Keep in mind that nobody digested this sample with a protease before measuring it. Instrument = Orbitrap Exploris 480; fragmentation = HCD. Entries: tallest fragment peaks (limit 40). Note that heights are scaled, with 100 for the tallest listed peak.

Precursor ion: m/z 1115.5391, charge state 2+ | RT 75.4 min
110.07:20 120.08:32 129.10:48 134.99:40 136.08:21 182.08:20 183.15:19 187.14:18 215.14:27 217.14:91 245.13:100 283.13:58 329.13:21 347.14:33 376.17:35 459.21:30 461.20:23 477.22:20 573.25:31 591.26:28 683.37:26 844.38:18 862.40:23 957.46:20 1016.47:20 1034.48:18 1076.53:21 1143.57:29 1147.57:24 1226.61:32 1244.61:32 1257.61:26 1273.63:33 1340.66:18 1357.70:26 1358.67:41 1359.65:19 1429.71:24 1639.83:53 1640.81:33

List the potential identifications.
MIMTNPIATGKDPTFDTITY - confident, 99%

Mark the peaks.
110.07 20 unassigned
120.08 32 Imm-F
129.10 48 unassigned
134.99 40 unassigned
136.08 21 Imm-Y
182.08 20 y_1
183.15 19 unassigned
187.14 18 internal TI-CO
215.14 27 internal TI
217.14 91 a_2
245.13 100 b_2
283.13 58 y_2
329.13 21 internal MTN-H2O
347.14 33 internal MTN
376.17 35 b_3
459.21 30 b_4-H2O
461.20 23 internal DPTF
477.22 20 b_4
573.25 31 b_5-H2O
591.26 28 b_5
683.37 26 unassigned
844.38 18 unassigned
862.40 23 unassigned
957.46 20 y_8
1016.47 20 unassigned
1034.48 18 unassigned
1076.53 21 unassigned
1143.57 29 unassigned
1147.57 24 unassigned
1226.61 32 unassigned
1244.61 32 unassigned
1257.61 26 y_11
1273.63 33 b_12
1340.66 18 y_12-H2O
1357.70 26 unassigned
1358.67 41 y_12
1359.65 19 unassigned
1429.71 24 y_13
1639.83 53 y_15
1640.81 33 unassigned

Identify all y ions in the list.
y1, y2, y8, y11, y12, y13 and y15.

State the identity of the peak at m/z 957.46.
Ion: y_8. m/z: 957.46. Corresponds to the last 8 residues (PTFDTITY), charge 1+.

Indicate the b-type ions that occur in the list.
b2, b3, b4, b5 and b12.

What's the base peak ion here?
m/z 245.13 is labelled b_2, which refers to the first 2 residues (MI), charge 1+.